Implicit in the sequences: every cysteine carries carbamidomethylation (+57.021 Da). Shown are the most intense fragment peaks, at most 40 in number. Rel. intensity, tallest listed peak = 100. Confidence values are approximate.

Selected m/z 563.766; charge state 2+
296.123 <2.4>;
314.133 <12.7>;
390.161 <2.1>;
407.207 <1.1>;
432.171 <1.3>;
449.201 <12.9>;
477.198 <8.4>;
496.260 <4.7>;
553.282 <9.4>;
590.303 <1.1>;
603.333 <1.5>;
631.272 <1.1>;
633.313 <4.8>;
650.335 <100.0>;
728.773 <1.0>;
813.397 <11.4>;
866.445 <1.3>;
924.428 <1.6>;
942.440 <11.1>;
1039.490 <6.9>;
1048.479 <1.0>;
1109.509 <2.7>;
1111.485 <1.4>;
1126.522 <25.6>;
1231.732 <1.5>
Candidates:
1. SPEYPGPSHR | very high, 99%
Calculated monoisotopic mass: 1125.5203 Da | Matched intensity: 94% | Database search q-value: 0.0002 | Protein: Septin-7 (Septin7, O55131) | Location: 76-85 | Protein's organism: Mus musculus | Observed mass: 1125.517 Da | Stretches of unproven order: P7-R10
Annotation:
y4 496.260
y5 553.282
y6 650.335
y7 813.397
y7²⁺ 407.207
y8 942.440
y9 1039.490
b3 314.133
b4 477.198
b6 631.272
y6-NH3 633.313
y8-H2O 924.428
b3-H2O 296.123
a4 449.201
precursor 1126.522

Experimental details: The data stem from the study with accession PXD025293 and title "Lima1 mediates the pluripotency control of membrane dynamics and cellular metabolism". The sample analysed here came from Mus musculus. Experimental condition: treatment: proximity-dependent biotinylation of Lima1 interactors; extract: anti-biotin antibody enrichment of biotinylated peptides. The sample was digested using trypsin. MS used: timsTOF Pro. The software merged each recognised isotope cluster into one peak at charge 1.